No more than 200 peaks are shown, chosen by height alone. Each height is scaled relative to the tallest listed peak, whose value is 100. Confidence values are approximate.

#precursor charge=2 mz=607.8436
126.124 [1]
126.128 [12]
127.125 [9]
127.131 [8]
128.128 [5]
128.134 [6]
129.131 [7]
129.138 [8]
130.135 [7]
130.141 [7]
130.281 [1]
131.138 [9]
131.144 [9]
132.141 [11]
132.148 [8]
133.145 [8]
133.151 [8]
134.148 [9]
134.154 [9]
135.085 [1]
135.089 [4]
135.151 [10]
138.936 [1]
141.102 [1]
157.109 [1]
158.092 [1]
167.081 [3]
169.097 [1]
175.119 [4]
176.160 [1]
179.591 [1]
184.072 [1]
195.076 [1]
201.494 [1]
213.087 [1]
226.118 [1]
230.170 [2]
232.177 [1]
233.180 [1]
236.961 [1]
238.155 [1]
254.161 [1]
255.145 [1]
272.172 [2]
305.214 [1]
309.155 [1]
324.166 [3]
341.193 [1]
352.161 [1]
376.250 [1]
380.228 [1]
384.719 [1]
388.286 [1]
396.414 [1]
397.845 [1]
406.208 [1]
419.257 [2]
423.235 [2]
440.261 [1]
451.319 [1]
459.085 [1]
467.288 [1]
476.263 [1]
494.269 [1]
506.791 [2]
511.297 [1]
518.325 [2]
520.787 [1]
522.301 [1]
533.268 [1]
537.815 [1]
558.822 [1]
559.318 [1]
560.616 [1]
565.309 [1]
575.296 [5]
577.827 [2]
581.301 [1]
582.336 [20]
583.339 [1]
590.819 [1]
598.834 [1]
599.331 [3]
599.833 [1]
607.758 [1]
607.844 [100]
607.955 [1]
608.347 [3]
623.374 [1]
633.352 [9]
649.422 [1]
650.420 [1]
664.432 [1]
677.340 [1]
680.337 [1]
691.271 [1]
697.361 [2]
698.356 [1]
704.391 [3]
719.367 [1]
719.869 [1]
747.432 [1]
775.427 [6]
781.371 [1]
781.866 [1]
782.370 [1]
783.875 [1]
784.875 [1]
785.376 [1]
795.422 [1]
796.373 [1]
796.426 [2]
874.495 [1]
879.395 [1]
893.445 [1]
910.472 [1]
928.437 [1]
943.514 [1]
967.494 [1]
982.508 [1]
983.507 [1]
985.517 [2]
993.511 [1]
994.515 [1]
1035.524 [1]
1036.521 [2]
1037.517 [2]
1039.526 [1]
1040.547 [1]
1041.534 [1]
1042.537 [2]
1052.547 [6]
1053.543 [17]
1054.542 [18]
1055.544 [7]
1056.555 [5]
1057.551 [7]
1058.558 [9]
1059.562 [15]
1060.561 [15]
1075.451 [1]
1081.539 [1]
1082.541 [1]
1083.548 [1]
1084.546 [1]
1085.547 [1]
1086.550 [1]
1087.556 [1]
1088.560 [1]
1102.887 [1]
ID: [+304.2071]-NVDAAVS[-18.0106]PR [probable]
Calculated monoisotopic mass: 1213.6740 Da | Error: -1.1 ppm | Source protein: Msx2-interacting protein (SPEN, Q96T58) | Residues: 2095-2103 | Neutral mass: 1213.673 Da
Fragment assignments: 175.119 is y1 | 272.172 is y2 | 341.193 is y3 | 440.261 is y4 | 511.297 is y5 | 582.336 is y6 | 697.361 is y7 | 796.426 is y8 | 419.257 is b1 | 518.325 is b2 | 633.352 is b3 | 704.391 is b4 | 775.427 is b5 | 874.495 is b6 | 943.514 is b7 | 157.109 is y1-H2O | 158.092 is y1-NH3 | 254.161 is y2-H2O | 255.145 is y2-NH3 | 324.166 is y3-NH3 | 423.235 is y4-NH3 | 494.269 is y5-NH3 | 565.309 is y6-NH3 | 680.337 is y7-NH3 | 747.432 is a5 | 598.834 is parent-H2O²⁺ | 599.331 is parent-NH3²⁺ | 607.844 is parent²⁺ | 305.214 is tag ion | 126.124 is tag reporter | 126.128 is tag reporter | 127.125 is tag reporter | 127.131 is tag reporter | 128.128 is tag reporter | 128.134 is tag reporter | 129.131 is tag reporter | 129.138 is tag reporter | 130.135 is tag reporter | 130.141 is tag reporter | 131.138 is tag reporter | 131.144 is tag reporter | 132.141 is tag reporter | 132.148 is tag reporter | 133.145 is tag reporter | 133.151 is tag reporter | 134.148 is tag reporter | 134.154 is tag reporter | 135.151 is tag reporter | 583.339 is y6 iso1 | 599.833 is parent-NH3²⁺ iso1 | 608.347 is parent²⁺ iso1

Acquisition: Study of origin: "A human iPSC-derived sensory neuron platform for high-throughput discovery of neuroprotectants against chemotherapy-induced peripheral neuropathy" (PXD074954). Species: Homo sapiens. Experimental condition: run type: fraction series; extract: Fe-NTA phosphopeptide enrichment; fraction: 19. Enzyme: trypsin. Instrument: Orbitrap Ascend (fragmentation by HCD).